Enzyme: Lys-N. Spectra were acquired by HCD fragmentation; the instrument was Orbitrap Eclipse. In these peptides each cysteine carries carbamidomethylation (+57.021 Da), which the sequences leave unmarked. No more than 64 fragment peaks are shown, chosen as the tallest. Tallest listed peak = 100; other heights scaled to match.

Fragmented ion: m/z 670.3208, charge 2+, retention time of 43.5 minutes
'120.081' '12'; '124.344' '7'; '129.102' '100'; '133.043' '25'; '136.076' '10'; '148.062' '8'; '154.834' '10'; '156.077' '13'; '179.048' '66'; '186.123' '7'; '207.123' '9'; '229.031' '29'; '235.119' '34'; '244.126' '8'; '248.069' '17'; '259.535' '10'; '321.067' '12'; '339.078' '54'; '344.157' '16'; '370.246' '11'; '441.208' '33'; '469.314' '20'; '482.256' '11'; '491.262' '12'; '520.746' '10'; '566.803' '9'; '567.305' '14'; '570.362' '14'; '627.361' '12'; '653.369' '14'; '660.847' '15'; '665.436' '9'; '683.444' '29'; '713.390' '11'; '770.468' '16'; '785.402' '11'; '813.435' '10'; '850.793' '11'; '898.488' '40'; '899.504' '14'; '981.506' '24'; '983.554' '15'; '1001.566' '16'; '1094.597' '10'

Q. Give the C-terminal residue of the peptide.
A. That is cysteine (C).

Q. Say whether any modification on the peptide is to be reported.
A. Nope.

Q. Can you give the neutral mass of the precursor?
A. 1338.627 Da, calculated as (m/z − 1.00728) × 2.

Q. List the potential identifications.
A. KGAIVTISSGSCC
Estimated confidence: 99%

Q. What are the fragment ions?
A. 179.048 -> y1+, 339.078 -> y2+, 186.123 -> b2+, 370.246 -> b4+, 469.314 -> b5+, 570.362 -> b6+, 683.444 -> b7+, 770.468 -> b8+, 1001.566 -> b11+, 321.067 -> y2-H2O+, 665.436 -> b7-H2O+, 983.554 -> b11-H2O+, 133.043 -> Imm-C(cam)

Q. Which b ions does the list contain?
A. b2, b4, b5, b6, b7, b8 and b11.

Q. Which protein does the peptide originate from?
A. Inactive hydroxysteroid dehydrogenase-like protein 1 (HSDL1, Q3SXM5), residues 197 to 209.

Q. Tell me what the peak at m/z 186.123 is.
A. The ion at m/z 186.123 is b2+, corresponding to the first 2 residues (KG), charge 1+.